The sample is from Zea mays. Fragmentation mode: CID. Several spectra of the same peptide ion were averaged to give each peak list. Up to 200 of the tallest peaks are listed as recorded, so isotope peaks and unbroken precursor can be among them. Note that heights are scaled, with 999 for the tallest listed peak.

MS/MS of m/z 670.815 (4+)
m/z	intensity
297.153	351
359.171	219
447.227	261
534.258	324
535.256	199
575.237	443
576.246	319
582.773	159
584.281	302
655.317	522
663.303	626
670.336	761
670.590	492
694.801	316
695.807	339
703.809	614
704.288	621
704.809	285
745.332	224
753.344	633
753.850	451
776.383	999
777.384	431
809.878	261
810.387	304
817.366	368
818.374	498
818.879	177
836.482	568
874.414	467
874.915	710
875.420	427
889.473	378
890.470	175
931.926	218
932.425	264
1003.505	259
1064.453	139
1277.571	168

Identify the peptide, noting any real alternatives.
NLMPQAYDELVENC[Carbamidomethyl]NILESHYK, almost certain

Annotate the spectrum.
297.153 [y7(3+)], 359.171 [b3], 447.227 [y3], 534.258 [y4], 535.256 [y4+i], 575.237 [internal-PQAYD], 576.246 [internal-PQAYD+i], 584.281 [b5], 655.317 [b6], 663.303 [y5], 694.801 [y11-18(2+)], 703.809 [y11(2+)], 753.344 [y12(2+)], 753.850 [y12(2+)+i], 776.383 [y6], 777.384 [y6+i], 809.878 [y13(2+)], 810.387 [y13(2+)+i], 818.374 [b7], 874.414 [y14(2+)], 874.915 [y14(2+)+i], 875.420 [y14(2+)+2i], 889.473 [y7], 890.470 [y7+i], 931.926 [y15(2+)], 932.425 [y15(2+)+i], 1003.505 [y8], 1277.571 [y10]

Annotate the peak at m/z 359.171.
Assignment for m/z 359.171: b3, i.e. the first 3 residues (NLM), charge 1+.

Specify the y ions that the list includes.
y3, y4, y5, y6, y7, y8, y10, y11, y12, y13, y14 and y15.

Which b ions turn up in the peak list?
b3, b5, b6 and b7.

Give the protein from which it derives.
Pyruvate, phosphate dikinase 1, chloroplastic (PPDK1, P11155), residues 370 to 391.